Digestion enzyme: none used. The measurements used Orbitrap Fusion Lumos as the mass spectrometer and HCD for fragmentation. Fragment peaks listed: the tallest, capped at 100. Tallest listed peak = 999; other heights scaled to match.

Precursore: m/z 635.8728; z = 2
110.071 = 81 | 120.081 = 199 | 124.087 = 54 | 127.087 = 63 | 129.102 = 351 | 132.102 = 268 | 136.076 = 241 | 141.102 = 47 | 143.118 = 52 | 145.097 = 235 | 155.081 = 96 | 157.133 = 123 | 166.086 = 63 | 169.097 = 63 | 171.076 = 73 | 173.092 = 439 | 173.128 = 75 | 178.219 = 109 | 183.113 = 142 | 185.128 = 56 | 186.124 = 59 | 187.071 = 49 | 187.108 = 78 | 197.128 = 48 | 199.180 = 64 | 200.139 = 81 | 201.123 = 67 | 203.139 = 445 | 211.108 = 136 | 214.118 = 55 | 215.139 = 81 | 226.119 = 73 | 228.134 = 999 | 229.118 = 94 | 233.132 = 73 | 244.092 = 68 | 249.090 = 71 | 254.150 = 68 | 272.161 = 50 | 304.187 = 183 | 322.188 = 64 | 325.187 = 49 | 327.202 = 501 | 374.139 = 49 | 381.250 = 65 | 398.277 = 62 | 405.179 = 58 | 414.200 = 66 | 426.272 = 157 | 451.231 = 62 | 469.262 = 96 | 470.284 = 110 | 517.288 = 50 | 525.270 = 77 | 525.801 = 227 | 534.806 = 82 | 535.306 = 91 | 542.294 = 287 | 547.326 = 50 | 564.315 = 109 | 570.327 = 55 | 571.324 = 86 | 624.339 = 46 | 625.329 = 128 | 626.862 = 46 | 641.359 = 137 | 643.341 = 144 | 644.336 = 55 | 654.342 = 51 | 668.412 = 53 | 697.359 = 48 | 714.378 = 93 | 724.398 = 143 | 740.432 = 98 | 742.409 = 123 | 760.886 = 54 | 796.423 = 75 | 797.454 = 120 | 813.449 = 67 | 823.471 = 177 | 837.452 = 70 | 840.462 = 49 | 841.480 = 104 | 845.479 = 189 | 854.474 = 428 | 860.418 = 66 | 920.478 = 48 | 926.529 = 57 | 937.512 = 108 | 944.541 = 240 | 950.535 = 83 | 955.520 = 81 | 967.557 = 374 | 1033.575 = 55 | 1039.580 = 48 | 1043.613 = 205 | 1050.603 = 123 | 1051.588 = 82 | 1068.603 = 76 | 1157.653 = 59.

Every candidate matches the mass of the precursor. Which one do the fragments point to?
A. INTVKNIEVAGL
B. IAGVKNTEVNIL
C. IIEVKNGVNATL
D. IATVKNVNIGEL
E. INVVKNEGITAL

Option E, INVVKNEGITAL. Number of matched b and y ions: 5 for A, 5 for B, 6 for C, 4 for D and 17 for E.

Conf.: very strong
Labelled peaks:
ion	m/z
b2+	228.134
b3+	327.202
y2+	203.139
internal-TA	173.092
b8+	854.474
b9+	967.557
y1+	132.102
y9+	944.541
internal-TA-CO	145.097
b10-H2O++	525.801
y10+	1043.613
y8+	845.479
y3+	304.187
b4+	426.272
b2-NH3+	211.108
b10-H2O+	1050.603
b7+	797.454
internal-TA-H2O	155.081
b10++ iso1	535.306
b9-NH3+	950.535
b10-NH3+	1051.588
b10++	534.806
a2+	200.139
internal-IT	215.139
b10+	1068.603
b8-NH3+	837.452
internal-NE	244.092
internal-GIT-H2O	254.150
internal-NEGI	414.200
a4+	398.277
y11+	1157.653
internal-NV-CO	186.124
y9-H2O+	926.529
y2-H2O+	185.128
internal-NV	214.118
b11++	570.327
b6+	668.412
internal-GIT	272.161
internal-EG	187.071
internal-IT-H2O	197.128
precursor-H2O++	626.862